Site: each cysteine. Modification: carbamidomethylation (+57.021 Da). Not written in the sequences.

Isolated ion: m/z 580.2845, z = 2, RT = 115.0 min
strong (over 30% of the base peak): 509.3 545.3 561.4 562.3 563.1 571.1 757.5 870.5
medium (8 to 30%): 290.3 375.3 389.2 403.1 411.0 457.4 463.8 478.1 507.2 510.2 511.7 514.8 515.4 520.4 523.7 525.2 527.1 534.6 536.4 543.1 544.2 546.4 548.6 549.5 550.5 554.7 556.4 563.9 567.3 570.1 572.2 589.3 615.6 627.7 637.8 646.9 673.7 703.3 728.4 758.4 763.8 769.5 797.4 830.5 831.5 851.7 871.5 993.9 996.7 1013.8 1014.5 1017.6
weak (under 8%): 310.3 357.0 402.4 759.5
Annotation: 310.3 y2, 457.4 y3, 757.5 y5, 870.5 y6, 290.3 b3, 589.3 b5, 703.3 b6, 758.4 y5 iso1, 871.5 y6 iso1
Putative peptide: ASMLWNFYK 0.99
Modifications: none; Monoisotopic mass: 1158.5532 Da; Share of listed intensity explained: 16%; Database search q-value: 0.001; Protein: VWFD domain-containing protein (ACOF00016_LOCUS3649, A0A7S3P468); Measured neutral mass: 1158.554 Da; Order not fixed by the main ion series: A1-M3, Y8-K9

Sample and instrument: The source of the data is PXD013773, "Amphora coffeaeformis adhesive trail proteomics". Taxonomy: Amphora coffeiformis. Recorded for this sample: material: adhesive trail material. Peptides were produced with trypsin as the protease. Fragment m/z values are accurate only to about 0.5.